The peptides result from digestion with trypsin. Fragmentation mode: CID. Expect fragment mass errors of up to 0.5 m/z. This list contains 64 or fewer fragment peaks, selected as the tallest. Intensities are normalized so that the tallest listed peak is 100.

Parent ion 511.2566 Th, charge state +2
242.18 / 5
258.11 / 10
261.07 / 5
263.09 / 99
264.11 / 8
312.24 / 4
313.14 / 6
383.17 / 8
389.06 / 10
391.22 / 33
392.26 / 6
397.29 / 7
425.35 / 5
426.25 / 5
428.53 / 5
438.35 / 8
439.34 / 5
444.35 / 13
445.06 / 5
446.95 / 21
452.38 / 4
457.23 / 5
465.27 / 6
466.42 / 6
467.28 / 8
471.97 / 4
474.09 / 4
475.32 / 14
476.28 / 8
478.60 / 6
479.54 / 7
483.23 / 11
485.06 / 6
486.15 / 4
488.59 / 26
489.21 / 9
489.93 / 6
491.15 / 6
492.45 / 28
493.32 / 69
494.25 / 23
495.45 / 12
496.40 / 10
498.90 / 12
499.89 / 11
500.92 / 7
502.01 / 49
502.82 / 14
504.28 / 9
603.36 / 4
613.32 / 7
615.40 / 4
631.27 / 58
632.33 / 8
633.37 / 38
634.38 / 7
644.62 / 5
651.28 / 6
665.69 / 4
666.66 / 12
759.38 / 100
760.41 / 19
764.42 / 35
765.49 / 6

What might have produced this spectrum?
{"AGEMELKPF": "confident"}

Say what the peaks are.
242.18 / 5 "unknown"
258.11 / 10 "b3"
261.07 / 5 "unknown"
263.09 / 99 "y2"
264.11 / 8 "unknown"
312.24 / 4 "unknown"
313.14 / 6 "unknown"
383.17 / 8 "unknown"
389.06 / 10 "b4"
391.22 / 33 "y3"
392.26 / 6 "y3 M+1"
397.29 / 7 "unknown"
425.35 / 5 "unknown"
426.25 / 5 "unknown"
428.53 / 5 "unknown"
438.35 / 8 "unknown"
439.34 / 5 "unknown"
444.35 / 13 "unknown"
445.06 / 5 "unknown"
446.95 / 21 "unknown"
452.38 / 4 "unknown"
457.23 / 5 "unknown"
465.27 / 6 "unknown"
466.42 / 6 "unknown"
467.28 / 8 "unknown"
471.97 / 4 "unknown"
474.09 / 4 "unknown"
475.32 / 14 "unknown"
476.28 / 8 "unknown"
478.60 / 6 "unknown"
479.54 / 7 "unknown"
483.23 / 11 "unknown"
485.06 / 6 "unknown"
486.15 / 4 "unknown"
488.59 / 26 "unknown"
489.21 / 9 "unknown"
489.93 / 6 "unknown"
491.15 / 6 "unknown"
492.45 / 28 "unknown"
493.32 / 69 "unknown"
494.25 / 23 "unknown"
495.45 / 12 "unknown"
496.40 / 10 "unknown"
498.90 / 12 "unknown"
499.89 / 11 "unknown"
500.92 / 7 "unknown"
502.01 / 49 "p-H2O 2+"
502.82 / 14 "unknown"
504.28 / 9 "y4"
603.36 / 4 "unknown"
613.32 / 7 "b6-H2O"
615.40 / 4 "y5-H2O"
631.27 / 58 "b6"
632.33 / 8 "b6 M+1"
633.37 / 38 "y5"
634.38 / 7 "y5 M+1"
644.62 / 5 "unknown"
651.28 / 6 "unknown"
665.69 / 4 "unknown"
666.66 / 12 "unknown"
759.38 / 100 "b7"
760.41 / 19 "b7 M+1"
764.42 / 35 "y6"
765.49 / 6 "y6 M+1"

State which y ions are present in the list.
y2, y3, y4, y5 and y6.

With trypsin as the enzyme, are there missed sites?
None were missed.

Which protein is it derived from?
DNA topoisomerase 2-alpha (TOP2A, P11388), residues 201 to 209.

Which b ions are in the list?
b3, b4, b6 and b7.